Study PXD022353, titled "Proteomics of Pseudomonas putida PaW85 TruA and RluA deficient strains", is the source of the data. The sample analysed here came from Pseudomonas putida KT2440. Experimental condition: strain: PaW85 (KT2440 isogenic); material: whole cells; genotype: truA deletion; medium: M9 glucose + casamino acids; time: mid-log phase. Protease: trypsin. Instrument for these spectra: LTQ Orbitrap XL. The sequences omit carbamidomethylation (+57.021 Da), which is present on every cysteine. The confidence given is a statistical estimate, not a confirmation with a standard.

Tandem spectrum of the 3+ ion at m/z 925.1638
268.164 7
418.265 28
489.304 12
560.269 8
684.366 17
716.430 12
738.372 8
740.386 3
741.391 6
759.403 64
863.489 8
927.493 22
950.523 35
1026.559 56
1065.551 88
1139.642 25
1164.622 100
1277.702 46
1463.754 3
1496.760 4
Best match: KAPDFTVPAVLGNGEIVDSFNLASAIK, very strong
PTMs: none
Formula: C126H201N31O39
Precursor error: -0.1 ppm
Bond coverage: 14 of 26
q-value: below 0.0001
Protein: Thioredoxin peroxidase (tsaA, Q88NW9)
Location: 8-34
Neutral mass: 2772.470 Da
Stretches of unproven order: K1-V7, P8-A9, G12-N13, N21-L22, S24-K27
Annotated peaks: [(268.164, "int. VPA"), (418.265, "y4"), (489.304, "y5"), (560.269, "int. PDFTV"), (684.366, "b14^2"), (716.430, "y7"), (740.386, "b15-NH3^2"), (741.391, "b7-H2O"), (759.403, "b7"), (863.489, "y8"), (927.493, "b9"), (950.523, "y9"), (1026.559, "b10"), (1065.551, "y10"), (1139.642, "b11"), (1164.622, "y11"), (1277.702, "y12"), (1463.754, "y14"), (1496.760, "b15")]